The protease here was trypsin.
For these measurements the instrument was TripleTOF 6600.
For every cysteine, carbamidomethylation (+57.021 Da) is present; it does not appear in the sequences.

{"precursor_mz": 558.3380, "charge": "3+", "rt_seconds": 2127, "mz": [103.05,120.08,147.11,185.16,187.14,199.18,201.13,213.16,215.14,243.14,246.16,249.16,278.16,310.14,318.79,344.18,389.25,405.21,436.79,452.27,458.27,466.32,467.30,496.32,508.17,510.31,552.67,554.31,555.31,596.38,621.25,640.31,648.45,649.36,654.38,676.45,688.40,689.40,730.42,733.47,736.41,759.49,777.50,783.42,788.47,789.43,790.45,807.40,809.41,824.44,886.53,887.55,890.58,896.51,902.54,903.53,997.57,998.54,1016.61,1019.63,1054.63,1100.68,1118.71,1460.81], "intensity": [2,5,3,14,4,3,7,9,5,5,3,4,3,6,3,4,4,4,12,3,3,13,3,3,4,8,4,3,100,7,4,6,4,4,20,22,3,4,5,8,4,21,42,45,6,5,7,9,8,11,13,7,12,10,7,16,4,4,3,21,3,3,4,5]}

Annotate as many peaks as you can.
- y1, 147.11
- y5++, 278.16
- y3-NH3, 344.18
- b7++, 389.25
- b8-H2O++, 436.79
- y4, 458.27
- b4, 466.32
- b9++, 510.31
- parent-NH3+++, 552.67
- y5, 555.31
- a6, 648.45
- y6, 654.38
- b6, 676.45
- b7-H2O, 759.49
- b7, 777.50
- y7, 783.42
- b8, 890.58
- y8, 896.51
- y9, 997.57
- b9, 1019.63
- b10-H2O, 1100.68
- b10, 1118.71

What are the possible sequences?
RPLVPLTIEVPPDVK - firm

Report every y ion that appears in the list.
y1, y4, y5, y6, y7, y8 and y9.